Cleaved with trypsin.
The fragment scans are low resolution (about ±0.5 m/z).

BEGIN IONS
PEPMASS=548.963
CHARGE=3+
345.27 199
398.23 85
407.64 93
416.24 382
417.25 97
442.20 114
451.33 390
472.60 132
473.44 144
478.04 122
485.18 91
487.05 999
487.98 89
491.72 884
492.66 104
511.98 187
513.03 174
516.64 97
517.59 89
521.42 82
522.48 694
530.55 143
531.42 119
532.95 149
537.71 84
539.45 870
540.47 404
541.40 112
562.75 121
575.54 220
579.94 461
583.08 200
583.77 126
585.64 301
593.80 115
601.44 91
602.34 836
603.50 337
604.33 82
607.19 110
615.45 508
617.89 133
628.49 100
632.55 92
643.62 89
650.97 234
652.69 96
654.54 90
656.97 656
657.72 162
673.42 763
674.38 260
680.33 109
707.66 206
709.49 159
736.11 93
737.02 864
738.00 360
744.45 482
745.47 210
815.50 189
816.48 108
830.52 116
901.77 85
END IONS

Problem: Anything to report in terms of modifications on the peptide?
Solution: No modification to report.

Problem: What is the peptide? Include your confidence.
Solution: VKKGAMSQAAADAALGR (prob. 99%)

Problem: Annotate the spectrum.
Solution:
y3	345.27
y4	416.24
y6	602.34
y7	673.42
y8	744.45
y9	815.50
y15++	709.49
b8	830.52
b9++	451.33
b10++	487.05
b11++	522.48
b12++	579.94
b14++	650.97
b15++	707.66
b16++	736.11
b6 or b13++	615.45
y4 M+1	417.25
y6 M+1	603.50
y7 M+1	674.38
y8 M+1	745.47
y9 M+1	816.48

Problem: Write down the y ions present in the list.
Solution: y3, y4, y6, y7, y8, y9 and y15.